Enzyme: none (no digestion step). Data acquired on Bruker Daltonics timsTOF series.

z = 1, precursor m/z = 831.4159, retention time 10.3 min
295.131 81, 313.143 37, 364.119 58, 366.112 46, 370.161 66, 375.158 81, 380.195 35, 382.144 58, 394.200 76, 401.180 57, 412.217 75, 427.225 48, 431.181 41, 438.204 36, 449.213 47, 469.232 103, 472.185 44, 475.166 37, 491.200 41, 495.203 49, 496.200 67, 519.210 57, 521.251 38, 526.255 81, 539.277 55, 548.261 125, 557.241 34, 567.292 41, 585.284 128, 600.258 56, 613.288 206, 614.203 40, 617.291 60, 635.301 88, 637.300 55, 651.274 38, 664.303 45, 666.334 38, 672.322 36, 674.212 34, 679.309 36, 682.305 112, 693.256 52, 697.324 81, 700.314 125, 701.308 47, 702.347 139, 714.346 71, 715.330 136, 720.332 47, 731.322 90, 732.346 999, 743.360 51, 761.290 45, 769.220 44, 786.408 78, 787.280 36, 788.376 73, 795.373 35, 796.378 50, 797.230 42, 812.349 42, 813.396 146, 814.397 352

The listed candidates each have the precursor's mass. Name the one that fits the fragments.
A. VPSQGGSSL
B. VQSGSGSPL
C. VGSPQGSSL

A

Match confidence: 0.99
Peak labels:
  732.346 y8
  814.397 prec-NH3
  613.288 b7
  813.396 prec-H2O
  715.330 y8-NH3
  585.284 a7
  700.314 b8
  548.261 y6
  682.305 b8-H2O
  469.232 b5
  635.301 y7
  526.255 b6
  394.200 b4-H2O
  412.217 b4
  714.346 y8-H2O
  617.291 y7-H2O
  701.308 b8 M+1
  313.143 int. PSQ
  672.322 a8